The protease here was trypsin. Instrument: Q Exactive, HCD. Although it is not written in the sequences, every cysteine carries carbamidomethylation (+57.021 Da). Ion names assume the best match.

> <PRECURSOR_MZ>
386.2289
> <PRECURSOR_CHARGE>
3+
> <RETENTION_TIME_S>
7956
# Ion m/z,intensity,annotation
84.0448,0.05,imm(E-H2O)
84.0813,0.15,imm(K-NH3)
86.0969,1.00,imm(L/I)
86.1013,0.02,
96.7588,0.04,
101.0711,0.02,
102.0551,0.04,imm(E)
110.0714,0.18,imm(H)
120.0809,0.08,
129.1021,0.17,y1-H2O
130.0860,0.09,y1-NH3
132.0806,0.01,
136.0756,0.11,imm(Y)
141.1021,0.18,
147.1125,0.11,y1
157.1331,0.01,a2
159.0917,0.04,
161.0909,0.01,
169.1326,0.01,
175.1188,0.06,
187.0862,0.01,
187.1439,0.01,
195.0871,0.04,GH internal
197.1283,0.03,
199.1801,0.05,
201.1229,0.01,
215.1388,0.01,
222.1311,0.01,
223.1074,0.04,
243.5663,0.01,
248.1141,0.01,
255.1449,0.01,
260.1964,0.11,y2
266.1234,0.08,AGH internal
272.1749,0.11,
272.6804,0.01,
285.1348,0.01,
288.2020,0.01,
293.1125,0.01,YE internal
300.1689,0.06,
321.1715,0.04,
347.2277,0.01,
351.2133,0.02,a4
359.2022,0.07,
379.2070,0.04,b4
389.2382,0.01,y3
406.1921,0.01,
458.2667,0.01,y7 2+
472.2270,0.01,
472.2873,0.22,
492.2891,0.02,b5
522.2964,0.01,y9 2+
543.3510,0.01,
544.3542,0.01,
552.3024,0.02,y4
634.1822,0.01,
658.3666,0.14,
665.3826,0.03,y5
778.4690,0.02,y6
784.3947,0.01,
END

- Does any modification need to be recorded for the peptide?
  Modifications to report: none.

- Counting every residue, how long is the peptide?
  It has 10 residues.

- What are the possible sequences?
  IAGHLIYELK (confidence 99%)

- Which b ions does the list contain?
  b4 and b5.

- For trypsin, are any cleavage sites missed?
  None.

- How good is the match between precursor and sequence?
  Since the calculated m/z is 386.2290, the error works out to -0.3 ppm.

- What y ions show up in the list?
  y1, y2, y3, y4, y5, y6, y7 and y9.